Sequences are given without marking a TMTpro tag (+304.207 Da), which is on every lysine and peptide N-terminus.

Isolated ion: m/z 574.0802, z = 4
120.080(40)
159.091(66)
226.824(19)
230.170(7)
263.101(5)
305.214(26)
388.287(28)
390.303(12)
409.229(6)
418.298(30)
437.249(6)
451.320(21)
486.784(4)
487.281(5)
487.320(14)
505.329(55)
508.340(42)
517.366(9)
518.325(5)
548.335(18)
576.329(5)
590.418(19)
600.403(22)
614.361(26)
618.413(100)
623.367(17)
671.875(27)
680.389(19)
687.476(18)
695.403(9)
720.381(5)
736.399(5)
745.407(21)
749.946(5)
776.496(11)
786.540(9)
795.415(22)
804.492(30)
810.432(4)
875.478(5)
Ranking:
  LSLWFDKN(+0.98)GDGK (prob. 0.99)
Modified residues: deamidation on N8; Chemical formula: C87[13C]21H168N18[15N]6O29; Cleavages seen: 11 of 11; Protein's organism: Bdellovibrio bacteriovorus; Stretches of unproven order: none
Fragment annotation: 451.320 y1+ +K | 508.340 y2+ +G | 623.367 y3+ +D | 680.389 y4+ +G | 795.415 y5+ +N(+0.98) | 614.361 y6++ +K | 671.875 y7++ +D | 745.407 y8++ +F | 418.298 b1+ +L | 505.329 b2+ +S | 618.413 b3+ +L | 804.492 b4+ +W | 749.946 b7++ +FDK | 736.399 y8-H2O++ | 487.320 b2-H2O+ | 600.403 b3-H2O+ | 390.303 a1+ | 590.418 a3+ | 776.496 a4+ | 263.101 internal FD | 548.335 internal DK | 695.403 internal FDK | 720.381 internal DKN(+0.98)G | 810.432 internal FDKN(+0.98) | 120.080 imm(F) | 159.091 imm(W) | 305.214 intact tag

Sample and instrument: Cleaved with trypsin. The experiment used Orbitrap Fusion Lumos as its mass spectrometer.